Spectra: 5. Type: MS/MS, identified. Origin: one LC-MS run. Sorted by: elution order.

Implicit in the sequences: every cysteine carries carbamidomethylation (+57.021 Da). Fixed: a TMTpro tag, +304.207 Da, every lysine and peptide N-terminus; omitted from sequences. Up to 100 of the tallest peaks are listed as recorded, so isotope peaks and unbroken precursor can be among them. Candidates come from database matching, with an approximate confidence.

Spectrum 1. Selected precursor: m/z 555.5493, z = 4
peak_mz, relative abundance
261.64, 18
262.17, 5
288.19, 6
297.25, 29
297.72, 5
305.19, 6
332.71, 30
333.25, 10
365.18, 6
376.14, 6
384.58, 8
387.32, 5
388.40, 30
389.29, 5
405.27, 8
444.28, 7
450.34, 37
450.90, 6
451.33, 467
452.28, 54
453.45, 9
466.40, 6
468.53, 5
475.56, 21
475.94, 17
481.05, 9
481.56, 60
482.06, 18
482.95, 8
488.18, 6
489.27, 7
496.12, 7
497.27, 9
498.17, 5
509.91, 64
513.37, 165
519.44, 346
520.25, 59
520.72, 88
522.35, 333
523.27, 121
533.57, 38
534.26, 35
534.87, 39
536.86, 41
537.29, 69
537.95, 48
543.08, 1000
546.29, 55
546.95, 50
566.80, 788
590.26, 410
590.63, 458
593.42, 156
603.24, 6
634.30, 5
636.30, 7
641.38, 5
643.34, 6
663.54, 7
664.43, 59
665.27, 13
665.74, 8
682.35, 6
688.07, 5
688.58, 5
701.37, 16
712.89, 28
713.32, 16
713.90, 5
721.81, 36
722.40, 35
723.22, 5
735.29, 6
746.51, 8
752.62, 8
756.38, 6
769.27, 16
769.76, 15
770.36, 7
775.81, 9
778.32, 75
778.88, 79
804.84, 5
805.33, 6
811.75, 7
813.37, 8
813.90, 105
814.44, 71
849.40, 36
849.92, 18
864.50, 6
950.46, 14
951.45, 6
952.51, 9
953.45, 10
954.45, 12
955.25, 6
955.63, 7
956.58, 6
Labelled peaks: 451.33 -> y1 | 522.35 -> y2 | 593.42 -> y3 | 297.25 -> y3++ | 664.43 -> y4 | 332.71 -> y4++ | 721.81 -> b11++ | 778.32 -> b12++ | 519.44 -> b12+++ | 813.90 -> b13++ | 543.08 -> b13+++ | 849.40 -> b14++ | 566.80 -> b14+++ | 590.63 -> b15+++ | 513.37 -> b12-H2O+++ | 452.28 -> y1 iso1 | 523.27 -> y2 iso1 | 665.27 -> y4 iso1
Possible peptides: {"ESDHGM(ox)HVAGTIAAAK": 0.90}
Precursor error: +0.9 ppm
Intensity explained: 70%

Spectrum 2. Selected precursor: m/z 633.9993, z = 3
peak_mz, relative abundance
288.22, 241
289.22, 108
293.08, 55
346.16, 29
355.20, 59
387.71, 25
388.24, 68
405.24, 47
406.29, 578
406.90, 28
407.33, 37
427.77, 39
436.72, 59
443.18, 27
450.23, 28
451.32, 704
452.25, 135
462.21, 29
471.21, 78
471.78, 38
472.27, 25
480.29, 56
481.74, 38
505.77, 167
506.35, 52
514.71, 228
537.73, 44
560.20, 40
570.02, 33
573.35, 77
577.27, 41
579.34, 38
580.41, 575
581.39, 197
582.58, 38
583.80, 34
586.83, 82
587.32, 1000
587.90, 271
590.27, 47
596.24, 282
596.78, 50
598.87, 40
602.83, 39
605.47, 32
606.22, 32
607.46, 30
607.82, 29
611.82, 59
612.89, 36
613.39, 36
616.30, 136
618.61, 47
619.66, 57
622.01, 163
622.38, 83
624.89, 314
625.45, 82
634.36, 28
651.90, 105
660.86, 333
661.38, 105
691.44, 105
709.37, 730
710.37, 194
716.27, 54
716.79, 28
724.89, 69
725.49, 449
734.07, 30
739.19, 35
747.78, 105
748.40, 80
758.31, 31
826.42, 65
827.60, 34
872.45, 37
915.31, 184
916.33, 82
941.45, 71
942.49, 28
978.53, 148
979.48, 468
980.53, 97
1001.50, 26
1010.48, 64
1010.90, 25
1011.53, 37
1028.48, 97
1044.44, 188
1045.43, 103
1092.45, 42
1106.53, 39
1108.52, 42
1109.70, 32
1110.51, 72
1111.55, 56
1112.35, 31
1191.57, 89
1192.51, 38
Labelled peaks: 451.32 -> y1 | 580.41 -> y2 | 709.37 -> y3 | 872.45 -> y4 | 480.29 -> y5++ | 747.78 -> y10++ | 406.29 -> b1 | 826.42 -> b5 | 1028.48 -> b7 | 514.71 -> b7++ | 1191.57 -> b8 | 596.24 -> b8++ | 660.86 -> b9++ | 725.49 -> b10++ | 691.44 -> y3-H2O | 505.77 -> b7-H2O++ | 587.32 -> b8-H2O++ | 651.90 -> b9-H2O++ | 452.25 -> y1 iso1 | 581.39 -> y2 iso1 | 710.37 -> y3 iso1 | 827.60 -> b5 iso1 | 1192.51 -> b8 iso1
Possible peptides: {"TPPPEDSYEEK": 0.99}
Precursor error: +0.1 ppm
Intensity explained: 54%

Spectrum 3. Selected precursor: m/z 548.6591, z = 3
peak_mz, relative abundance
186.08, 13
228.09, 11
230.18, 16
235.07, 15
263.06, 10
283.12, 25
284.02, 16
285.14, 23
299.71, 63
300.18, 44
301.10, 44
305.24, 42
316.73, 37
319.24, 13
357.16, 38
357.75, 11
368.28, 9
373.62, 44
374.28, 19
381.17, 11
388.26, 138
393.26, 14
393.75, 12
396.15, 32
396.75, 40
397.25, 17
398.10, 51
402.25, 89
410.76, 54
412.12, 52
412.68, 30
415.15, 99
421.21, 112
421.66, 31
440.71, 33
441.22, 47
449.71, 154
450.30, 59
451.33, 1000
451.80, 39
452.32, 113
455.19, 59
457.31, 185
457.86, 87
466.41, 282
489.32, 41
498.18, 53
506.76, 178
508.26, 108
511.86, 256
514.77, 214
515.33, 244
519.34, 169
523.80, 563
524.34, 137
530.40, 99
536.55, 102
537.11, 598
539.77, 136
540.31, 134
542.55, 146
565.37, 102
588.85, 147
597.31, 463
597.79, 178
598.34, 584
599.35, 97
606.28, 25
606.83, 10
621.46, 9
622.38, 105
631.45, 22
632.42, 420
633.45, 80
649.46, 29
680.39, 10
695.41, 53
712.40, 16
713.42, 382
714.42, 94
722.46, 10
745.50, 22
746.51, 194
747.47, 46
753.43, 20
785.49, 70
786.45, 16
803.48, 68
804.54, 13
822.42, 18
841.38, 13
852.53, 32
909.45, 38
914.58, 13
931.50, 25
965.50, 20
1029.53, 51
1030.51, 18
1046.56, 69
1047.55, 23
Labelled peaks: 451.33 -> y1 | 598.34 -> y2 | 299.71 -> y2++ | 713.42 -> y3 | 421.21 -> y4++ | 449.71 -> y5++ | 506.76 -> y6++ | 519.34 -> b2 | 632.42 -> b3 | 746.51 -> b4 | 803.48 -> b5 | 402.25 -> b5++ | 931.50 -> b6 | 466.41 -> b6++ | 1046.56 -> b7 | 523.80 -> b7++ | 597.31 -> b8++ | 695.41 -> y3-H2O | 785.49 -> b5-H2O | 457.31 -> b6-H2O++ | 1029.53 -> b7-NH3 | 514.77 -> b7-H2O++ | 599.35 -> y2 iso1 | 633.45 -> b3 iso1 | 714.42 -> y3 iso1 | 747.47 -> b4 iso1 | 804.54 -> b5 iso1 | 1030.51 -> b7-NH3 iso1 | 1047.55 -> b7 iso1
Possible peptides: {"TLINGQDFK": 0.99}
Precursor error: +0.9 ppm
Intensity explained: 57%

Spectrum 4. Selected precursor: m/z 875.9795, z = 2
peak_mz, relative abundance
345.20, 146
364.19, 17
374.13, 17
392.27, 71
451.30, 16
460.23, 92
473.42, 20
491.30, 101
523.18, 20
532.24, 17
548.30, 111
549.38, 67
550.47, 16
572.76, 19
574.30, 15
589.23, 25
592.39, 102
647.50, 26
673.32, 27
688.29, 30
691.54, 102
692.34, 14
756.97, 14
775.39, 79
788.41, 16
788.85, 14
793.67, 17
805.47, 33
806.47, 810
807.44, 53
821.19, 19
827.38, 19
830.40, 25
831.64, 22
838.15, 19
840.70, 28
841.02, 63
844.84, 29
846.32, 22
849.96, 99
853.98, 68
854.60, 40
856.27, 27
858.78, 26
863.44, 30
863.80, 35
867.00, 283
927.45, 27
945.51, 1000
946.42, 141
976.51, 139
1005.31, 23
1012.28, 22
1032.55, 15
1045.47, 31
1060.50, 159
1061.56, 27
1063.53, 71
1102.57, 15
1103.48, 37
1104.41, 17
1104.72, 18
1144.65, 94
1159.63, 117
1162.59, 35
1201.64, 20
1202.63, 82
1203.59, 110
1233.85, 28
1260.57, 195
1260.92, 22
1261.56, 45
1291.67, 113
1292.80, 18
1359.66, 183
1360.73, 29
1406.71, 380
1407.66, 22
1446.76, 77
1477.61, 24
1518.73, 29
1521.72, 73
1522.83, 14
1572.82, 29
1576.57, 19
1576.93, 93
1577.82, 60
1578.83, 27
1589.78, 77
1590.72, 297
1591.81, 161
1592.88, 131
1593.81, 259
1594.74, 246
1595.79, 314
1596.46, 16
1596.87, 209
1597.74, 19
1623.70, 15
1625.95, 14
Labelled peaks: 345.20 -> y3 | 460.23 -> y4 | 589.23 -> y5 | 688.29 -> y6 | 775.39 -> y7 | 945.51 -> y9 | 1060.50 -> y10 | 1159.63 -> y11 | 1260.57 -> y12 | 1359.66 -> y13 | 392.27 -> b1 | 491.30 -> b2 | 592.39 -> b3 | 691.54 -> b4 | 806.47 -> b5 | 863.44 -> b6 | 976.51 -> b7 | 1063.53 -> b8 | 1162.59 -> b9 | 1291.67 -> b10 | 1406.71 -> b11 | 1477.61 -> b12 | 1576.93 -> b13 | 927.45 -> y9-H2O | 673.32 -> b4-H2O | 1045.47 -> b8-H2O | 1144.65 -> b9-H2O | 867.00 -> precursor-H2O++ | 692.34 -> b4 iso1 | 807.44 -> b5 iso1 | 946.42 -> y9 iso1 | 1061.56 -> y10 iso1 | 1292.80 -> b10 iso1 | 1360.73 -> y13 iso1 | 1407.66 -> b11 iso1 | 1577.82 -> b13 iso1
Possible peptides: {"SVTVDGLSVEDAVR": 0.99}
Precursor error: +0.6 ppm
Intensity explained: 59%

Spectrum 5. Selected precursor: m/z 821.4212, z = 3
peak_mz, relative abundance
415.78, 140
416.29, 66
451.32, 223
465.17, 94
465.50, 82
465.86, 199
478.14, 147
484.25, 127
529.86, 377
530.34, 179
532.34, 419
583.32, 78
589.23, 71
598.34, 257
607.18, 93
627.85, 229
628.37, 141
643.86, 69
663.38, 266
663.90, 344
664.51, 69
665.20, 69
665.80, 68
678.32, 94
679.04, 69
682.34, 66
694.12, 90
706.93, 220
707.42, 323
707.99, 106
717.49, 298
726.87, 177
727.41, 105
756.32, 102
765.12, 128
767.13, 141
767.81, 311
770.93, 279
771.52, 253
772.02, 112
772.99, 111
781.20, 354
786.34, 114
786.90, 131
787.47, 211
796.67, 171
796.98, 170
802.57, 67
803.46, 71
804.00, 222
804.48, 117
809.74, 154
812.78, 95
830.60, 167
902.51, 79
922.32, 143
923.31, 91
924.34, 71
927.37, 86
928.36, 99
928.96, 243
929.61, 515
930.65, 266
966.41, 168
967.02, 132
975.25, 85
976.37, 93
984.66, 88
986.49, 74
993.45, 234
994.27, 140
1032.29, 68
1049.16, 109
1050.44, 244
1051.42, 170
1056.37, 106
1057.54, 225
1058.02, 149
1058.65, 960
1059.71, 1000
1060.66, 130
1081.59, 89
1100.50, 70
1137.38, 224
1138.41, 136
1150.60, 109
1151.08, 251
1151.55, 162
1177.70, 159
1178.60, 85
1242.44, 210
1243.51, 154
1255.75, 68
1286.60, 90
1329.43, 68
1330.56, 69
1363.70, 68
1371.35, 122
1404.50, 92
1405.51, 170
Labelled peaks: 478.14 -> y5 | 607.18 -> y6 | 678.32 -> y7 | 922.32 -> y9 | 993.45 -> y10 | 1050.44 -> y11 | 1137.38 -> y12 | 1404.50 -> y15 | 717.49 -> b4 | 830.60 -> b5 | 929.61 -> b6 | 1058.65 -> b7 | 529.86 -> b7++ | 707.42 -> b11++ | 770.93 -> b13++ | 1057.54 -> b18++ | 1150.60 -> b20++ | 589.23 -> y6-H2O | 1032.29 -> y11-H2O | 802.57 -> a5 | 923.31 -> y9 iso1 | 930.65 -> b6 iso1 | 994.27 -> y10 iso1 | 1051.42 -> y11 iso1 | 1138.41 -> y12 iso1
Possible peptides: {"IVTVLVEPVASGADEAEEGESG": 0.99}
Precursor error: +0.9 ppm
Intensity explained: 33%

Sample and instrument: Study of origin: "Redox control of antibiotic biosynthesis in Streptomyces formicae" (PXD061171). The sample material stems from Streptomyces formicae. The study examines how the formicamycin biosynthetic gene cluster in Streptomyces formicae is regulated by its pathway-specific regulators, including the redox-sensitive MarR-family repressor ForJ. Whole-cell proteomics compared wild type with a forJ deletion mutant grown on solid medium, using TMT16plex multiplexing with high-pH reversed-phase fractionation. Recorded for this sample: material: whole-cell biomass; medium: SFM agar; time: 5 days growth. Protease: trypsin. Spectra were acquired by CID fragmentation; the instrument was Orbitrap Eclipse. Fragments were measured at unit resolution, so match them within 0.5 m/z.